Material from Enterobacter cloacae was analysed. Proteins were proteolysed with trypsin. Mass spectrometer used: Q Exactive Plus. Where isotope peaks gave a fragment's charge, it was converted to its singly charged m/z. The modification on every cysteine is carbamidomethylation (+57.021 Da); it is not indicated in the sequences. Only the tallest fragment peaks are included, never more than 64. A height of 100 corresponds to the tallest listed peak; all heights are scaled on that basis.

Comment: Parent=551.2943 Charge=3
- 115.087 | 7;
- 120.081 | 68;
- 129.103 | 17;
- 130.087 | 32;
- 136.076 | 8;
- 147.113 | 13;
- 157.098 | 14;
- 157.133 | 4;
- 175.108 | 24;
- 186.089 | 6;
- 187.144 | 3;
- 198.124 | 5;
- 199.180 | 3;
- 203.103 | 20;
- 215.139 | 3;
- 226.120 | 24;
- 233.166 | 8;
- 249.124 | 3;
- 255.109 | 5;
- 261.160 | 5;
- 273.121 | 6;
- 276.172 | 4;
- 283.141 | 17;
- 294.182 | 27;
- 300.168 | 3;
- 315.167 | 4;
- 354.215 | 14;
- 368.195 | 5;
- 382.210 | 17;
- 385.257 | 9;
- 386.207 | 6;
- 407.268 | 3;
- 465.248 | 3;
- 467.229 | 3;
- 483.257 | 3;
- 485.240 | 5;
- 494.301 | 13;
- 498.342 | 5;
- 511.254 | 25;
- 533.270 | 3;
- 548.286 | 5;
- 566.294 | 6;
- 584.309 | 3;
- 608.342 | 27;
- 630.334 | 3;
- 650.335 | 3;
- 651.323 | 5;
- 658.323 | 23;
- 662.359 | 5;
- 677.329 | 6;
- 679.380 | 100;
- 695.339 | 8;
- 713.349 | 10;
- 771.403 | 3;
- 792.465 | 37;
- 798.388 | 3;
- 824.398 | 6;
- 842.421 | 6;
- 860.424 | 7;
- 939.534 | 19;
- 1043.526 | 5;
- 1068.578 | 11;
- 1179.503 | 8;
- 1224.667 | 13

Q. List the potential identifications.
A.
- TTPQGVEFLANSLFK (very high)

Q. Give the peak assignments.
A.
120.081  imm. F
129.103  y1-H2O
130.087  y1-NH3
147.113  y1
157.098  internal GV
175.108  a2
186.089  internal QG
198.124  internal PQ-CO
203.103  b2
226.120  internal PQ
233.166  internal FL-CO
255.109  internal ANS-H2O
261.160  internal FL
273.121  internal ANS
276.172  y2-H2O
283.141  internal PQG
294.182  y2
315.167  internal NSL
382.210  internal PQGV
386.207  internal LANS
407.268  y3
467.229  b5-H2O
485.240  b5
494.301  y4
511.254  internal PQGVE
566.294  b6-H2O
584.309  b6
608.342  y5
658.323  internal PQGVEF
662.359  y6-NH3
679.380  y6
695.339  b7-H2O
713.349  b7
792.465  y7
860.424  b8
939.534  y8
1068.578  y9
1224.667  y11

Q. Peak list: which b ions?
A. b2, b5, b6, b7 and b8.

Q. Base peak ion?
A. At m/z 679.380 the ion is y6, which denotes the last 6 residues (ANSLFK), charge 1+.

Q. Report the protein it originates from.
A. Arginine deiminase (arcA_2, A0A144J8V4), residues 236 to 250 (not unique: other genes encoding it, 3).